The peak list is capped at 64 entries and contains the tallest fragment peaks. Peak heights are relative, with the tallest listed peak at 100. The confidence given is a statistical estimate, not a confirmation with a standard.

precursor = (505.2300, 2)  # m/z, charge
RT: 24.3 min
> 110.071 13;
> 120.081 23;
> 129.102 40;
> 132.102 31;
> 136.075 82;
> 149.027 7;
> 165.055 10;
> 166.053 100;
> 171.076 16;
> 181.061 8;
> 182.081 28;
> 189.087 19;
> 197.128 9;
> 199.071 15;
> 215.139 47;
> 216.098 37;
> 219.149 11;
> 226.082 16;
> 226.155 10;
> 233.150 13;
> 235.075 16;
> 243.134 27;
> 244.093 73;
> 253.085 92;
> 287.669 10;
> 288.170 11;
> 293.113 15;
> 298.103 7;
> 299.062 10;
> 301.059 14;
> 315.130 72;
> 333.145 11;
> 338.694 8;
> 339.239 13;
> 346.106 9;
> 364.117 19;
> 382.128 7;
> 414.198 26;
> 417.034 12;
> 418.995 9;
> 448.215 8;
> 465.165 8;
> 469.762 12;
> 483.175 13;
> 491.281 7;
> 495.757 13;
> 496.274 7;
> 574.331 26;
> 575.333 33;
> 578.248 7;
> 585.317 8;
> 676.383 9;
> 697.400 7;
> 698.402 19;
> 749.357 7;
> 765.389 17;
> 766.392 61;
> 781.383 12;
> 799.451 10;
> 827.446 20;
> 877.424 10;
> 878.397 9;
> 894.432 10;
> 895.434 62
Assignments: y1 +M(ox) at 166.053; y2 +S at 253.085; y3 +E at 382.128; y4 +T at 483.175; b2 +NE at 244.093; b3 +A at 315.130; b4 +V at 414.198; y2-CH4SO at 189.087; y2-H2O at 235.075; y3-H2O at 364.117; y4-H2O at 465.165; y5-H2O at 578.248; b2-H2O at 226.082; b3-NH3 at 298.103; a2 at 216.098
Proposed peptide: NEAVLTESM(ox) (confidence 99%)
PTMs: oxidation on M9
Chemical formula: C40H68N10O18S
Bond coverage: 7 of 8
Protein: Protein diaphanous homolog 1 (DIAPH1, O60610)
Observed mass: 1008.445 Da

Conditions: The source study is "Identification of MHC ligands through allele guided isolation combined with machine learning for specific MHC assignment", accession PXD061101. The sample is from Homo sapiens. The analysis was done without digesting the sample with a protease. The peptide ions were fragmented by HCD; the mass spectrometer was Q Exactive.